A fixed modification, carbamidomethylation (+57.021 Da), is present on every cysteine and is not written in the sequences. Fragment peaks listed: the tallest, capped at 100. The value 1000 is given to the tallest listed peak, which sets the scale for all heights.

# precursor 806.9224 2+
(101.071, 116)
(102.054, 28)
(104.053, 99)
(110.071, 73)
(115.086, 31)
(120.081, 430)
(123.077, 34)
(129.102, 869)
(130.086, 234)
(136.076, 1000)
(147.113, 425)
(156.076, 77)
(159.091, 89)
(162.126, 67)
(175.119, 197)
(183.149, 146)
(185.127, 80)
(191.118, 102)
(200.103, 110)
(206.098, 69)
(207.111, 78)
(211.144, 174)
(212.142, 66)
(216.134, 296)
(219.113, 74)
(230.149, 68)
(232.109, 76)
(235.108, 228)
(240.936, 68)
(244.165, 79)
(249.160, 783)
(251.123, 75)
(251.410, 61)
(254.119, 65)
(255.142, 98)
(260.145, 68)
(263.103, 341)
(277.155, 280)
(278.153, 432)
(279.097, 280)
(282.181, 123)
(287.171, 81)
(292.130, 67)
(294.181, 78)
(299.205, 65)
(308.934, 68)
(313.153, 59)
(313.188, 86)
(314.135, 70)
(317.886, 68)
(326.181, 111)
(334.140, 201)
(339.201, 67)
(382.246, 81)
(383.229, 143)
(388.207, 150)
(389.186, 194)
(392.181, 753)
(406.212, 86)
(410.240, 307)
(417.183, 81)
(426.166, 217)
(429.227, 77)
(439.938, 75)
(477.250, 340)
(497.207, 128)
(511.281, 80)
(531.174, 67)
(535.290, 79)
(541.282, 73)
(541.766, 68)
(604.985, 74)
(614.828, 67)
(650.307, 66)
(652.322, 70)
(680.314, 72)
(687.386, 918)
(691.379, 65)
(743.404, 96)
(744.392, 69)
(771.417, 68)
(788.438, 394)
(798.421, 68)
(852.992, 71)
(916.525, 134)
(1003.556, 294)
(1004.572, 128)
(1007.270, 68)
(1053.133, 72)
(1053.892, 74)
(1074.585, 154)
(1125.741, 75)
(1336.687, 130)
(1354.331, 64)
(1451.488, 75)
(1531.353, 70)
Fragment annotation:
imm Y: 136.076
y6+: 687.386
y1-H2O+: 129.102
a2+: 249.160
b3+: 392.181
y2+: 278.153
imm F: 120.081
y1+: 147.113
y7+: 788.438
int. DF: 263.103
y4+: 477.250
int. PLAQ: 410.240
int. SK: 216.134
y9+: 1003.556
b2+: 277.155
int. YD: 279.097
y1-NH3+: 130.086
int. DF-CO: 235.108
int. YDF: 426.166
int. DFA: 334.140
y3-NH3+: 389.186
int. PL: 211.144
int. PL-CO: 183.149
int. TPLA: 383.229
y8+: 916.525
y12+: 1336.687
int. YDFA: 497.207
int. PLA: 282.181
imm Q: 101.071
int. AQ: 200.103
int. FA-CO: 191.118
imm M: 104.053
int. LAQ: 313.188
y3+: 406.212
int. ASK: 287.171
int. LA: 185.127
int. FA: 219.113
int. PLAQM: 541.282
int. KT: 230.149
First choice: IYDFASKTPLAQMK - 0.99
Mods: none | Elemental formula: C74H117N17O21S | Precursor error: -1.7 ppm | Intensity explained: 72% | Bonds covered: 10 of 13 | Measured neutral mass: 1611.830 Da | Order not fixed by the main ion series: I1-Y2, F4-A5, P9-L10

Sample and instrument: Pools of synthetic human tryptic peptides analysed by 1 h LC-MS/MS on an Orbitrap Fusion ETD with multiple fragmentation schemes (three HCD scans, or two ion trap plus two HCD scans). Recorded for this sample: run type: standard. Precursors were fragmented using HCD. The sample consists of synthetic peptides.